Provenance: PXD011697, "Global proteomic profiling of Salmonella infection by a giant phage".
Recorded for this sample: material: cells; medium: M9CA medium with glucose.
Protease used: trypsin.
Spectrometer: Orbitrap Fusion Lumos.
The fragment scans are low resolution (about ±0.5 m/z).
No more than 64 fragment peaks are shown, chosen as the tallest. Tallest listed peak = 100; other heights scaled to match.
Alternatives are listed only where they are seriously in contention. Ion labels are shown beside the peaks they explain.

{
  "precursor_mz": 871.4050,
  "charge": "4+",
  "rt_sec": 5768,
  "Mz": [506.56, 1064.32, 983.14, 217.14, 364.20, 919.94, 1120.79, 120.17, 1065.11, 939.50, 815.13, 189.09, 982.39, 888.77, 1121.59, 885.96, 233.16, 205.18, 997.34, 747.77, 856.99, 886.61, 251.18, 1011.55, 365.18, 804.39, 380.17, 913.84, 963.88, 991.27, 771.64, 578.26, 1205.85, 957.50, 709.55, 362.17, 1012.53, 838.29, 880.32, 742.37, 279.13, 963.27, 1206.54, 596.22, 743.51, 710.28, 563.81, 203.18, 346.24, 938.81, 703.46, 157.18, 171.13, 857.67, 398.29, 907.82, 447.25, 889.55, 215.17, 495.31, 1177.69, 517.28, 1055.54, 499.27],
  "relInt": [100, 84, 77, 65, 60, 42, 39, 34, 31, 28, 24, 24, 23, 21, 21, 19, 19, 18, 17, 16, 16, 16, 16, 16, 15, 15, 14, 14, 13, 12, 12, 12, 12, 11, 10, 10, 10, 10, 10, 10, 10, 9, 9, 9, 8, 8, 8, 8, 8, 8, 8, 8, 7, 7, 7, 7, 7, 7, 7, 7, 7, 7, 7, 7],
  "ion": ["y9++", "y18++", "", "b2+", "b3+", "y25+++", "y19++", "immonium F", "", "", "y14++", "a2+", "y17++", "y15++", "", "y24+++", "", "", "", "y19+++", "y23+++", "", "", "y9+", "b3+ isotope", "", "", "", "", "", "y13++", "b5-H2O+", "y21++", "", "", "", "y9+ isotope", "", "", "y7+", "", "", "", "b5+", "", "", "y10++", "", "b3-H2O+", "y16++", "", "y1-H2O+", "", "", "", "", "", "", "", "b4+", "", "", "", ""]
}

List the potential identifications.
#1 SEFMTMTSGTGLLYSTFSHYDDIRPGEVGQR [99%]

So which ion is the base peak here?
The ion at m/z 506.56 is y9++, corresponding to the last 9 residues (IRPGEVGQR), charge 2+.